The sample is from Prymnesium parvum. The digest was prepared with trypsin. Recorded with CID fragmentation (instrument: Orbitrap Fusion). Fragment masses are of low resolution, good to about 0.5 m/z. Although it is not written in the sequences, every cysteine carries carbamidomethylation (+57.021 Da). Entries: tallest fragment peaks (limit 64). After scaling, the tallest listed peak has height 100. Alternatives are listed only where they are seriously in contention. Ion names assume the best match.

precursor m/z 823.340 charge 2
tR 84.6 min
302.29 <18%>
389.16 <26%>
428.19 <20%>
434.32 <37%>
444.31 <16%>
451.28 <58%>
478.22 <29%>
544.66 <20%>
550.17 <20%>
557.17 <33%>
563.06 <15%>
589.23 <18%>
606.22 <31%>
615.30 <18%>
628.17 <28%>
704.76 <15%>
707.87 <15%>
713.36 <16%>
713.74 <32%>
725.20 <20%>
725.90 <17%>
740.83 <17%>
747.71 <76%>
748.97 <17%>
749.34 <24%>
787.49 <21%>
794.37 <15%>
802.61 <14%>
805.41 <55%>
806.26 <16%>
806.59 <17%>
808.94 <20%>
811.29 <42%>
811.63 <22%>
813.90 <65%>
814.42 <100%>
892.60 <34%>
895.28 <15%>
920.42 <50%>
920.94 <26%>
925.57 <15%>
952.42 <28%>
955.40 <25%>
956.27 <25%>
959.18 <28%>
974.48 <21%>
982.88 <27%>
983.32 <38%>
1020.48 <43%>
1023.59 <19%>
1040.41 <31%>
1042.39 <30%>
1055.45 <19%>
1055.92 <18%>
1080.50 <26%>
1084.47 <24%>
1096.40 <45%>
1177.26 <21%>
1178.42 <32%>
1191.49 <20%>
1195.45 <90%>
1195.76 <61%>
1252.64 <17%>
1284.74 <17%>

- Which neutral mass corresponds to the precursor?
  That works out to 1644.665 Da: (m/z − 1.00728) × 2.

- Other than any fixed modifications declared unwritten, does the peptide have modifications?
  Yes. To report: oxidation on M8.

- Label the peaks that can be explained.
  451.28 y5+
550.17 y6+ +V
1040.41 y10+
478.22 b4+
606.22 b5+ +Q
983.32 b8+ +DDM[Oxidation]
1096.40 b9+ +I
1195.45 b10+ +V
1252.64 b11+ +G
389.16 b3-H2O+
589.23 b5-NH3+
1178.42 b10-NH3+
814.42 parent-H2O++

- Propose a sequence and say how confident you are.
  EYNAQDDM[Oxidation]IVGGNGF
How sure: very high, 99%

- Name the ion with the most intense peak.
  That peak, m/z 814.42, is parent-H2O++: the whole peptide after loss of water.